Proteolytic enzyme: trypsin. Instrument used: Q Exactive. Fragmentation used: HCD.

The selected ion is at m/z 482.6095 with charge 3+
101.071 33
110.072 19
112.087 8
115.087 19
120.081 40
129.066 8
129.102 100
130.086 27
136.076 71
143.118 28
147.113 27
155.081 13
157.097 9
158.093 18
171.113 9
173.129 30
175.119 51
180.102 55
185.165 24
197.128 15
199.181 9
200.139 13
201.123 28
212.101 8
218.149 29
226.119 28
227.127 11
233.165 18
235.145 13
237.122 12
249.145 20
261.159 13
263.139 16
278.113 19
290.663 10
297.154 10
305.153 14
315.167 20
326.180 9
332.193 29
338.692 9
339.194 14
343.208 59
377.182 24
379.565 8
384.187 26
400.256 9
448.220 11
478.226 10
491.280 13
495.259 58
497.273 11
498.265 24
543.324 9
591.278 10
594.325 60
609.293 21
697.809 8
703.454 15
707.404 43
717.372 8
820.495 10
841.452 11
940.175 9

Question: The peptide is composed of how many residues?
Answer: 13 residues long.

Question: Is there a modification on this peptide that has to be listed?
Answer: No modification to report.

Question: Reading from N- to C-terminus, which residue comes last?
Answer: The residue is lysine (K).

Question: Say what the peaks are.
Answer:
147.11,y1
218.15,y2
332.19,y3
495.26,y4
594.33,y5
707.40,y6
820.50,y7
498.27,b5
129.10,y1-H2O
130.09,y1-NH3
200.14,y2-H2O
201.12,y2-NH3
315.17,y3-NH3
478.23,y4-NH3
297.15,b3-NH3
384.19,b4-NH3
609.29,b6-NH3
305.15,b6-NH3++
101.07,a1
158.09,a2
377.18,int(VYN)
448.22,int(VYNA)
136.08,Y immonium

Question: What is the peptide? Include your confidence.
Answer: QGKSPQLLVYNAK
Certainty: 0.99

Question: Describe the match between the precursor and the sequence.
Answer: Referenced to the computed m/z of 482.6085, the error is +2.0 ppm.

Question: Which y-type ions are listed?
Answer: y1, y2, y3, y4, y5, y6 and y7.

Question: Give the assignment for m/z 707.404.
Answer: The peak at m/z 707.404 belongs to y6, i.e. the last 6 residues (LVYNAK), charge 1+.

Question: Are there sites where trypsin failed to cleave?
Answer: After K3; 1 in total.